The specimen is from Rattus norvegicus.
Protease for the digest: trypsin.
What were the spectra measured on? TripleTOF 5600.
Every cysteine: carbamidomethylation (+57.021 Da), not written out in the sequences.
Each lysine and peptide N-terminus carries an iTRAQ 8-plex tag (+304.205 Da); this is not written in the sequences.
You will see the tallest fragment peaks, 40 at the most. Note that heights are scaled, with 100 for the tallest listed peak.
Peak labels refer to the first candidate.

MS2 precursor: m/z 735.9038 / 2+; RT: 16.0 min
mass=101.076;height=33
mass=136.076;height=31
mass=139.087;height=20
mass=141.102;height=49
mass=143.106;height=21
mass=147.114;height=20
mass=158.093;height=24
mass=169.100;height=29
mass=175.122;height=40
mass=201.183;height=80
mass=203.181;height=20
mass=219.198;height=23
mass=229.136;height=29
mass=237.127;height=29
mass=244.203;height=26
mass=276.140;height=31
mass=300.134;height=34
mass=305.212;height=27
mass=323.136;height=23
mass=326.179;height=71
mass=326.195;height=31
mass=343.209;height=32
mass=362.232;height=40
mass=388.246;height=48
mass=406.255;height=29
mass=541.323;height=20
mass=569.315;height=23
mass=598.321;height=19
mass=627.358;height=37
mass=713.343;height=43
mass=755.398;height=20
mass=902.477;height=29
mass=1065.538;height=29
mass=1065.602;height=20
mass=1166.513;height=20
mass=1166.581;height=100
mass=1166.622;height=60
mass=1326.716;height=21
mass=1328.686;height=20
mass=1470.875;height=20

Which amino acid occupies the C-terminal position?
R (arginine).

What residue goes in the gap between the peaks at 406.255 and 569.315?
The residue mass of tyrosine (Y) is 163.063, which matches the gap of 163.060.

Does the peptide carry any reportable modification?
None to report.

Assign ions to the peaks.
y3-NH3 326.179
y1 175.122
y6 627.358
y3 343.209
immonium Y 136.076
y8 902.477
b1 406.255
y9 1065.538
tag ion 305.212
y1-NH3 158.093
b2 569.315
y7 755.398
a2 541.323

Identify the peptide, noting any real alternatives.
TYFQGNLPAR
P(correct): 99%